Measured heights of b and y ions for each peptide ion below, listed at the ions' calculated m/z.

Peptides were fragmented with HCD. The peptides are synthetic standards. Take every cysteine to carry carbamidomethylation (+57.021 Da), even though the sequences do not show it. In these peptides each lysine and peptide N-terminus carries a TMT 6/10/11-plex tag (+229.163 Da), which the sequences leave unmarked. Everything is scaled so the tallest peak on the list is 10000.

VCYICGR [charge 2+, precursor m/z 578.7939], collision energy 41
mz[652.333]=10000 b3
mz[489.269]=9902 b2
mz[175.119]=5898 y1
mz[828.349]=5000 y6
mz[329.239]=3999 b1
mz[765.417]=3501 b4
mz[232.140]=2200 y2
mz[505.255]=2100 y4
mz[392.171]=1899 y3
mz[668.318]=1899 y5
mz[925.447]=1000 b5

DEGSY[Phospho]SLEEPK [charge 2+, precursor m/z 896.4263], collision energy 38
mz[473.328]=10000 y2
mz[345.197]=3401 b1
mz[474.240]=2100 b2
mz[376.276]=1400 y1
mz[602.371]=1400 y3
mz[1190.482]=1100 b8
mz[1319.524]=1100 b9
mz[531.261]=1000 b3
mz[618.293]=800 b4
mz[731.414]=800 y4
mz[948.355]=500 b6
mz[1061.439]=500 b7
mz[844.498]=400 y5
mz[861.323]=400 b5
mz[931.530]=400 y6
mz[1318.613]=200 y9
mz[1174.559]=100 y7
mz[1447.656]=100 y10

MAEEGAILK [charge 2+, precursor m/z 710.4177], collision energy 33
mz[376.276]=10000 y1
mz[931.476]=7500 b7
mz[1059.625]=7402 y8
mz[361.211]=7300 b1
mz[818.392]=7202 b6
mz[489.360]=6201 y2
mz[690.333]=5698 b4
mz[561.290]=5601 b3
mz[730.502]=5498 y5
mz[1044.560]=5498 b8
mz[859.545]=4399 y6
mz[988.588]=4299 y7
mz[432.248]=3799 b2
mz[602.444]=3799 y3
mz[747.354]=2300 b5
mz[673.481]=1899 y4

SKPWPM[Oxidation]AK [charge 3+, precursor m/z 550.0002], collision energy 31
mz[479.300]=10000 b4++
mz[337.734]=4199 b2++
mz[691.401]=3601 y4
mz[346.204]=3201 y4++
mz[957.592]=1600 b4
mz[447.313]=1500 y2
mz[674.460]=1300 b2
mz[974.533]=1000 y6
mz[376.276]=900 y1
mz[601.344]=800 b6++
mz[594.348]=600 y3
mz[666.399]=600 y7++
mz[317.202]=500 b1
mz[386.260]=500 b3++
mz[487.770]=500 y6++
mz[636.862]=400 b7++
mz[877.480]=100 y5
mz[1272.718]=100 b7

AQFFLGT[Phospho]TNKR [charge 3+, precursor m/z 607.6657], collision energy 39
mz[576.334]=10000 b3
mz[723.403]=7500 b4
mz[429.266]=7100 b2
mz[175.119]=6099 y1
mz[374.237]=5698 y4++
mz[301.207]=3799 b1
mz[836.487]=2400 b5
mz[893.508]=1300 b6
mz[323.714]=1100 y3++
mz[266.692]=600 y2++
mz[532.377]=300 y2

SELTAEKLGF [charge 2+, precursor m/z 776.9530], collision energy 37
mz[609.361]=10000 b7++
mz[446.245]=8486 b2
mz[860.456]=6968 b6
mz[660.377]=5757 b4
mz[559.329]=5454 b3
mz[665.903]=5454 b8++
mz[693.450]=5151 y4
mz[731.414]=4849 b5
mz[694.414]=4243 b9++
mz[994.577]=3635 y7
mz[893.529]=3333 y6
mz[317.202]=2727 b1
mz[822.492]=2424 y5
mz[1107.661]=2424 y8
mz[1236.704]=1515 y9

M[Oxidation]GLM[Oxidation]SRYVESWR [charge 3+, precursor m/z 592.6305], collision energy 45
mz[175.119]=10000 y1
mz[839.405]=5801 y6
mz[448.230]=5698 y3
mz[577.273]=4600 y4
mz[676.341]=4299 y5
mz[498.257]=3501 y7++
mz[541.773]=1801 y8++
mz[361.198]=1500 y2
mz[434.227]=1100 b2
mz[547.311]=800 b3
mz[377.206]=400 b1
mz[694.347]=200 b4

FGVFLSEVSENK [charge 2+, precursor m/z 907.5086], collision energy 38
mz[533.328]=10000 b3
mz[434.260]=8501 b2
mz[680.397]=7500 b4
mz[490.319]=5601 y2
mz[377.239]=5200 b1
mz[706.393]=5200 y4
mz[376.276]=4500 y1
mz[793.481]=3799 b5
mz[1009.556]=3401 b7
mz[1021.536]=3301 y7
mz[805.462]=2500 y5
mz[880.513]=2000 b6
mz[1281.689]=2000 y9
mz[619.361]=1899 y3
mz[1108.624]=1801 b8
mz[1134.620]=1801 y8
mz[934.504]=1300 y6
mz[1437.779]=1100 y11
mz[1438.742]=1000 b11
mz[1195.656]=800 b9
mz[1324.699]=500 b10
mz[1380.757]=300 y10

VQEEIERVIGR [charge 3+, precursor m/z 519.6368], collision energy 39
mz[421.764]=10000 y7++
mz[715.382]=9663 b4
mz[586.340]=7979 b3
mz[486.285]=6743 y8++
mz[300.701]=5845 y5++
mz[557.309]=5283 b7++
mz[444.293]=5059 y4
mz[457.297]=4832 b2
mz[175.119]=4719 y1
mz[329.239]=3821 b1
mz[691.896]=3708 b10++
mz[614.836]=3484 y10++
mz[345.224]=3372 y3
mz[232.140]=2922 y2
mz[606.843]=2360 b8++
mz[663.385]=1686 b9++
mz[828.466]=1686 b5
mz[550.807]=899 y9++
mz[957.509]=899 b6
mz[365.222]=787 y6++
mz[600.394]=450 y5
mz[173.116]=112 y3++
mz[222.650]=112 y4++

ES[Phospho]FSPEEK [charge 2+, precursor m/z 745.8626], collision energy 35
mz[731.414]=10000 y4
mz[359.213]=6201 b1
mz[376.276]=5400 y1
mz[818.446]=3899 y5
mz[505.318]=3401 y2
mz[965.514]=3000 y6
mz[634.361]=1600 y3
mz[526.211]=1100 b2
mz[760.312]=500 b4

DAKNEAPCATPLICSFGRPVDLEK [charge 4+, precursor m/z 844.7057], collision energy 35
mz[508.792]=10000 b5++
mz[544.311]=8506 b6++
mz[930.516]=3582 y14++
mz[618.402]=3284 y3
mz[376.276]=2388 y1
mz[758.895]=2388 b10++
mz[672.853]=2239 b8++
mz[345.197]=1791 b1
mz[708.371]=1791 b9++
mz[929.551]=1791 y6
mz[444.271]=1343 b4++
mz[1016.578]=1343 b5
mz[1145.100]=1343 y18++
mz[1146.082]=1194 b17++
mz[768.906]=1045 y11++
mz[1087.615]=895 b6
mz[505.318]=746 y2
mz[592.837]=746 b7++
mz[825.448]=746 y12++
mz[863.964]=746 b12++
mz[387.250]=597 b3++
mz[733.429]=597 y4
mz[416.234]=448 b2
mz[688.890]=448 y10++
mz[816.424]=448 b18+++
mz[920.140]=448 b21+++
mz[981.040]=448 y15++
mz[1096.574]=448 y17++
mz[807.422]=298 b11++
mz[881.990]=298 y13++
mz[887.535]=298 b4
mz[1180.619]=298 y19++
mz[465.279]=149 y6++
mz[543.329]=149 y7++
mz[571.840]=149 y8++
mz[620.680]=149 y14+++
mz[645.374]=149 y9++
mz[773.492]=149 b3
mz[787.415]=149 y19+++
mz[832.498]=149 y5
mz[1516.783]=149 b10

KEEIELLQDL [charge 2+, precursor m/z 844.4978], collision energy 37
mz[544.324]=10000 b5++
mz[600.866]=7700 b6++
mz[601.356]=2700 y5
mz[657.408]=2600 b7++
mz[778.950]=1899 b9++
mz[1087.640]=1700 b5
mz[721.437]=1000 b8++
mz[1200.724]=1000 b6
mz[845.513]=600 b3
mz[958.597]=500 b4
mz[132.102]=400 y1
mz[1313.808]=400 b7
mz[716.471]=300 b2
mz[247.129]=200 y2
mz[375.187]=200 y3

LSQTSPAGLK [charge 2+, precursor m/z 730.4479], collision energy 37
mz[714.471]=10000 y5
mz[376.276]=7598 y1
mz[343.254]=6499 b1
mz[746.425]=5200 b5
mz[558.345]=4800 b3
mz[546.381]=4700 y3
mz[801.503]=3899 y6
mz[659.393]=3701 b4
mz[430.286]=3601 b2
mz[1117.641]=3101 y9
mz[902.551]=2700 y7
mz[489.360]=1801 y2
mz[914.514]=1600 b7
mz[971.536]=1600 b8
mz[1084.620]=1600 b9
mz[1030.609]=1000 y8
mz[617.418]=800 y4